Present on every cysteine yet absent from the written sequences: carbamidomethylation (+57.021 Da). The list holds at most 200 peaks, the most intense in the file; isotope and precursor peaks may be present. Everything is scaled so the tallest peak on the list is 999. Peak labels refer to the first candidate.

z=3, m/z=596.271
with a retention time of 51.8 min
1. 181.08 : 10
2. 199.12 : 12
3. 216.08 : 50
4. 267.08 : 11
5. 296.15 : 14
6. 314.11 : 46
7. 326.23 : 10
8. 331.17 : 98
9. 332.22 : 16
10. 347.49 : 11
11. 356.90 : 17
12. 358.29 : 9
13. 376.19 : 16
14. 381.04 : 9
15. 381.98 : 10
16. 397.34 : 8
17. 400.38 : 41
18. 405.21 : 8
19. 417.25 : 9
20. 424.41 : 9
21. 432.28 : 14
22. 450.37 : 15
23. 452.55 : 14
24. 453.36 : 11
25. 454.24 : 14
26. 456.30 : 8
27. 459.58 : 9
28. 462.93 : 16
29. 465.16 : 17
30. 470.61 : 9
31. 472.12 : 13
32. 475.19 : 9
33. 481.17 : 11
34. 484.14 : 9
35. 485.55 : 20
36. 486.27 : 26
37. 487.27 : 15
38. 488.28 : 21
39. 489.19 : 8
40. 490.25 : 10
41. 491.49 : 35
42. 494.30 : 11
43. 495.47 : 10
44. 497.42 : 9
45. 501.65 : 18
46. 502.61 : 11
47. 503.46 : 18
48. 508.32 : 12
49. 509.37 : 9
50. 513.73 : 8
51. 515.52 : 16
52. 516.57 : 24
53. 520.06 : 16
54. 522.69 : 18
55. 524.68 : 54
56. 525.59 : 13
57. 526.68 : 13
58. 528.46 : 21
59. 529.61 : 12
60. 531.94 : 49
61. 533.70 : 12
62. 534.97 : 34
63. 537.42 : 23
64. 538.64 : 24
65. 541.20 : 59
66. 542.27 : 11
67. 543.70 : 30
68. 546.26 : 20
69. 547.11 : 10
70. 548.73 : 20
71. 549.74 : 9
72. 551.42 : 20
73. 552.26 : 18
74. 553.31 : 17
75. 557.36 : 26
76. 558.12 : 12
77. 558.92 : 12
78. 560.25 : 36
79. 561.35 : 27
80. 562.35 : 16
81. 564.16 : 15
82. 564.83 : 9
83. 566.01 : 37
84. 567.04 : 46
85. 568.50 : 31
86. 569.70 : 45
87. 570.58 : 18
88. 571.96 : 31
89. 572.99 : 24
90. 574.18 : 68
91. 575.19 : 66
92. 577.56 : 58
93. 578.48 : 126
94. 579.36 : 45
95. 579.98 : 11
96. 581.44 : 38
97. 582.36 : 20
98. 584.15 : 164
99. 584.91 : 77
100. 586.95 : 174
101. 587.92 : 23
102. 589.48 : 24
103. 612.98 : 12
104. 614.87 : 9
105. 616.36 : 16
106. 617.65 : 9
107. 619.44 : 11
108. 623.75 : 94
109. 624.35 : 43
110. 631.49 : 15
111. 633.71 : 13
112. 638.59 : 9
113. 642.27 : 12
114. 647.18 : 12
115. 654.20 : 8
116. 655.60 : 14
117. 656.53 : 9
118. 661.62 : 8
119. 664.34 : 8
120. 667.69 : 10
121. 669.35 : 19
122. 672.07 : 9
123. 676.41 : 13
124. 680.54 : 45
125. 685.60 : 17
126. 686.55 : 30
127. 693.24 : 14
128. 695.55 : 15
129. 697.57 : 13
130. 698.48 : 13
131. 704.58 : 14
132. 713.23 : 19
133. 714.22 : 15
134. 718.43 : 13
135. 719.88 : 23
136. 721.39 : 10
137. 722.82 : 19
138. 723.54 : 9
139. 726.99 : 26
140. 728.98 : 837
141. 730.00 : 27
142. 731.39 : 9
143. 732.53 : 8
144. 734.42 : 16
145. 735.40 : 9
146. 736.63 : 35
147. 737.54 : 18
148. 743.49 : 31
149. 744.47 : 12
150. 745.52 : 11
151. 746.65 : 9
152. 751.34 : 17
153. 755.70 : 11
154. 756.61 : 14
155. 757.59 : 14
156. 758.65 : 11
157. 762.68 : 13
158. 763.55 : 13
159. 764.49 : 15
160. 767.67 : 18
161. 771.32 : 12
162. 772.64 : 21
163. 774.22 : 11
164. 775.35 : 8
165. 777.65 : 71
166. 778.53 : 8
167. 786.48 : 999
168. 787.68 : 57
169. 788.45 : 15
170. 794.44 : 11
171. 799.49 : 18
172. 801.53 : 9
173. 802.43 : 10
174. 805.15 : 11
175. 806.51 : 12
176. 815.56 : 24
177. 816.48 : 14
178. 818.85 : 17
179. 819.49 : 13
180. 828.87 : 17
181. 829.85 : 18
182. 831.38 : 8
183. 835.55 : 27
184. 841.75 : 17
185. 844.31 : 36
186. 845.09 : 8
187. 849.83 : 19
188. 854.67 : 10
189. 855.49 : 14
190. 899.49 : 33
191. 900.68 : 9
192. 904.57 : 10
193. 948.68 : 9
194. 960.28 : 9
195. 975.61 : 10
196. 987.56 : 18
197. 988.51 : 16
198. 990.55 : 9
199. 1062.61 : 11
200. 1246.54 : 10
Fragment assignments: 488.28 [y8++] | 623.75 [y11++ +N(deam)GV] | 680.54 [y12++ +I] | 728.98 [y13++ +P] | 786.48 [y14++ +D] | 216.08 [b2 +SQ] | 541.20 [b5 +DPI] | 899.49 [b9] | 314.11 [b3-NH3] | 331.17 [b3 or y3-H2O] | 542.27 [b5 isotope] | 900.68 [b9 isotope]
Suggested sequence: SQDPIN(deam)GVSHSEWSSR, 95%
Modifications: deamidation on N6 | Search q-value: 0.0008 | Protein's organism: Staphylococcus aureus | Observed mass: 1785.791 Da | Residues whose order the peaks leave open: S1-Q2, N6-V8, H10-R16

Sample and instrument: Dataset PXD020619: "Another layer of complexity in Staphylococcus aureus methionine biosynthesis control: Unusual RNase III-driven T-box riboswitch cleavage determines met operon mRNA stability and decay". The sample comes from Staphylococcus aureus subsp. aureus str. Newman. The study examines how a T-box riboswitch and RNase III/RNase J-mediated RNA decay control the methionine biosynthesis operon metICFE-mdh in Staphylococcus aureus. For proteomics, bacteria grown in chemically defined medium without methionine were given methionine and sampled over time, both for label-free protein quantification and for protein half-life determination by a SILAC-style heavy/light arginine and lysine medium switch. Enzyme used for proteolysis: trypsin. Which fragmentation method? CID. Fragments were measured at unit resolution, so match them within 0.5 m/z.